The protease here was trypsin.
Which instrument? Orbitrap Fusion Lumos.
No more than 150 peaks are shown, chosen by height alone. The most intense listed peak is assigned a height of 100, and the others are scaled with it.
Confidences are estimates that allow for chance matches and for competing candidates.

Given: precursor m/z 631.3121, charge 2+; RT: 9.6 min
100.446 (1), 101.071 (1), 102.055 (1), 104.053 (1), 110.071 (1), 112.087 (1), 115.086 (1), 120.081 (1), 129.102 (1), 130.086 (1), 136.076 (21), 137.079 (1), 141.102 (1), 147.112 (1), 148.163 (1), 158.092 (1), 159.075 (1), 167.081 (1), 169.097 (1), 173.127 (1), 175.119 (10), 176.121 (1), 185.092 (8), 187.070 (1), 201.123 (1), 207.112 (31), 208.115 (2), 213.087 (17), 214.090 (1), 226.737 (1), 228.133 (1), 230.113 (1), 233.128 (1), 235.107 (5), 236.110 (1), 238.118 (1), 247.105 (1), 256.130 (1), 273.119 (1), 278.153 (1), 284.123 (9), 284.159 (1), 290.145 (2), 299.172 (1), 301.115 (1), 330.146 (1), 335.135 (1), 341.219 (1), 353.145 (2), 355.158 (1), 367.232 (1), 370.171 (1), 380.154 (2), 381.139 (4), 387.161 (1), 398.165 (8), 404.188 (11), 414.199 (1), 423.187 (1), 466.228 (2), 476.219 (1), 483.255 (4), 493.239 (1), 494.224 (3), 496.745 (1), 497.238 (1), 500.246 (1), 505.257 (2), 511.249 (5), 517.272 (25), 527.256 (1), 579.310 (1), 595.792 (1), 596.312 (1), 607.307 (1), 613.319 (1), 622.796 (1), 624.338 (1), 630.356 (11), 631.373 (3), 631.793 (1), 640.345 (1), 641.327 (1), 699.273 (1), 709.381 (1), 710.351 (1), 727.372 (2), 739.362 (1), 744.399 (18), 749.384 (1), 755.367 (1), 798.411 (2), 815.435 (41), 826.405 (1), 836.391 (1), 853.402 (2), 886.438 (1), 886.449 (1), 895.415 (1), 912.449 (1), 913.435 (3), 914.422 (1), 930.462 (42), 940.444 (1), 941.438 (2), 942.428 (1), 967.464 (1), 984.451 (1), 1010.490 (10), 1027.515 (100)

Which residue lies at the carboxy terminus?
Residue: arginine (R).

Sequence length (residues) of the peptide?
Its length is 11 residues.

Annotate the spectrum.
| m/z | ion |
|---|---|
| 175.119 | y1 |
| 290.145 | y2 |
| 404.188 | y3 |
| 517.272 | y4 |
| 744.399 | y6 |
| 815.435 | y7 |
| 930.462 | y8 |
| 1027.515 | y9 |
| 595.792 | y10++ |
| 235.107 | b2 |
| 158.092 | y1-NH3 |
| 273.119 | y2-NH3 |
| 387.161 | y3-NH3 |
| 500.246 | y4-NH3 |
| 727.372 | y6-NH3 |
| 798.411 | y7-NH3 |
| 912.449 | y8-H2O |
| 913.435 | y8-NH3 |
| 1010.490 | y9-NH3 |
| 505.257 | y9-H2O++ |
| 207.112 | a2 |
| 622.796 | p-NH3++ |
| 159.075 | int. DA-CO |
| 185.092 | int. PD-CO |
| 187.070 | int. DA |
| 213.087 | int. PD |
| 228.133 | int. NL |
| 284.123 | int. PDA |
| 299.172 | int. ANL |
| 301.115 | int. DAN |
| 341.219 | int. NLL |
| 398.165 | int. PDAN |
| 414.199 | int. DANL |
| 511.249 | int. PDANL |
| 624.338 | int. PDANLL |
| 112.087 | imm(R-NH3) |
| 136.076 | imm(Y) |
| 137.079 | imm(Y) M+1 |
| 176.121 | y1 M+1 |
| 208.115 | a2 M+1 |
| 214.090 | int. PD M+1 |
| 236.110 | b2 M+1 |

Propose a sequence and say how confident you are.
AYPDANLLNDR
Probability: 99%